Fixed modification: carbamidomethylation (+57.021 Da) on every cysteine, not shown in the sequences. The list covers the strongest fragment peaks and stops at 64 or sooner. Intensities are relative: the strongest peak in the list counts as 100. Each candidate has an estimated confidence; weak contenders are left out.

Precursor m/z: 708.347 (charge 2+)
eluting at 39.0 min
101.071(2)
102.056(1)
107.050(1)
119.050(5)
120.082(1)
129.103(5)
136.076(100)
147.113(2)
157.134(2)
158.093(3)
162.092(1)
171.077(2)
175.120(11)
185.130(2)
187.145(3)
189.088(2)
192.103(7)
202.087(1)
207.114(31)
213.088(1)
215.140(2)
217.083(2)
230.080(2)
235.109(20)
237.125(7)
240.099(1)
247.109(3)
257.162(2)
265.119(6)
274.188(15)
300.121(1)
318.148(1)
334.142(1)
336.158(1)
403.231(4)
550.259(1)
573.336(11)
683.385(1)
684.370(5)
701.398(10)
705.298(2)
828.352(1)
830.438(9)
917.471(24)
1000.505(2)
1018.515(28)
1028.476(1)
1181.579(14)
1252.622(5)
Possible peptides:
1) YAYTSEQGIEVR [very high]
PTMs: none
Calculated mass: 1414.6729 Da
Bond coverage: 10 of 11
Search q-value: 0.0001
Protein: Membrane iron-sulfur containing protein FtrD-like domain-containing protein (HMPREF9195_02239, A0AA87NK87)
Position in protein: 284-295
Precursor neutral mass: 1414.679 Da
Annotation: immonium Q at 101.071, immonium E at 102.056, immonium Y at 136.076, y_1-NH3 at 158.093, internal TS-H2O at 171.077, y_1 at 175.120, internal TS at 189.088, a_2 at 207.114, internal SE at 217.083, b_2 at 235.109, internal YT-CO at 237.125, internal YT-H2O at 247.109, y_2-NH3 at 257.162, internal YT at 265.119, y_2 at 274.188, internal AYT-H2O at 318.148, internal AYT at 336.158, y_3 at 403.231, y_5 at 573.336, y_6-H2O at 683.385, y_6-NH3 at 684.370, y_6 at 701.398, y_7 at 830.438, y_8 at 917.471, y_9-H2O at 1000.505, y_9 at 1018.515, y_10 at 1181.579, y_11 at 1252.622

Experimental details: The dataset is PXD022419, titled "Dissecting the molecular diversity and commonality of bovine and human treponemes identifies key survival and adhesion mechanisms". Enzyme: trypsin. Acquired on Q Exactive.